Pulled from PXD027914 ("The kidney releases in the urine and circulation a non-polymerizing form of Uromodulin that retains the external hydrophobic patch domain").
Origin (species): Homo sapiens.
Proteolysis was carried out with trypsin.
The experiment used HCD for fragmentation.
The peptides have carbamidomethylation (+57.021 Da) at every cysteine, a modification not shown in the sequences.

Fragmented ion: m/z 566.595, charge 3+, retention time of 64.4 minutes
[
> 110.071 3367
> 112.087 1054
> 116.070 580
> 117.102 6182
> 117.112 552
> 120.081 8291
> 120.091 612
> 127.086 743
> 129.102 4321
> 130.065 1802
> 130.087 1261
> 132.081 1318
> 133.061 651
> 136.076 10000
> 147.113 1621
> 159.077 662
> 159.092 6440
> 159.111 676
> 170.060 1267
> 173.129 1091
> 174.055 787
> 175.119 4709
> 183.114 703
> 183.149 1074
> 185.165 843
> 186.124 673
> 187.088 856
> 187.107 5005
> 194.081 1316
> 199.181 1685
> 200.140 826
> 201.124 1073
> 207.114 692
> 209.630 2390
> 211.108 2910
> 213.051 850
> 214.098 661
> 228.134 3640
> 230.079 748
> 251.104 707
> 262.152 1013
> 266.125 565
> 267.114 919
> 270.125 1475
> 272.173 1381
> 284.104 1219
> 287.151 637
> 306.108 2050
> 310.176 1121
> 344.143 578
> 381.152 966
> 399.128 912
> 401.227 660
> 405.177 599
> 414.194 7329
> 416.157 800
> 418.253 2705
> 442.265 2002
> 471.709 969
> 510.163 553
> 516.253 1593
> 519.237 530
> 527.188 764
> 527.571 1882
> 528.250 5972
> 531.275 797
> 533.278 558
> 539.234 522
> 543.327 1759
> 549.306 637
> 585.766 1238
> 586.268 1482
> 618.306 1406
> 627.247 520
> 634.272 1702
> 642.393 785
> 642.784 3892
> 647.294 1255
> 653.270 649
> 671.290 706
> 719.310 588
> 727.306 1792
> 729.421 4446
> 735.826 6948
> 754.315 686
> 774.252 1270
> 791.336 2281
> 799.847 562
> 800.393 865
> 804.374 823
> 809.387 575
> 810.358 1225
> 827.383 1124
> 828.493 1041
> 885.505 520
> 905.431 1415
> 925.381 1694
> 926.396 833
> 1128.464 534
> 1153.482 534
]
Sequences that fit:
#1 VQWNDLDYMDSRR: near certain
Elemental formula: C72H108N22O24S; Intensity explained: 46%; Bond coverage: 9 of 12; Source protein: Lysosomal alpha-glucosidase (GAA, P10253); Position in protein: 400-412; Species: Homo sapiens; Observed mass: 1696.763 Da; Stretches of unproven order: D5-L6, Y8-M9, S11-R12
Explained peaks:
- 112.087: imm R-NH3
- 136.076: imm Y
- 159.092: imm W
- 175.119: y1
- 200.140: a2
- 209.630: y3++
- 211.108: b2-NH3
- 228.134: b2
- 230.079: internal ND
- 344.143: internal DLD
- 401.227: y3-NH3
- 414.194: y6++
- 416.157: internal WND
- 418.253: y3
- 471.709: y7++
- 516.253: y4-NH3
- 528.250: b4
- 533.278: y4
- 585.766: y9++
- 586.268: y9++ M+1
- 634.272: y10-NH3++
- 642.784: y10++
- 647.294: y5-NH3
- 727.306: y11-NH3++
- 735.826: y11++
- 791.336: y12-NH3++
- 799.847: y12++
- 810.358: y6-NH3
- 827.383: y6
- 925.381: y7-NH3
- 1153.482: y9-NH3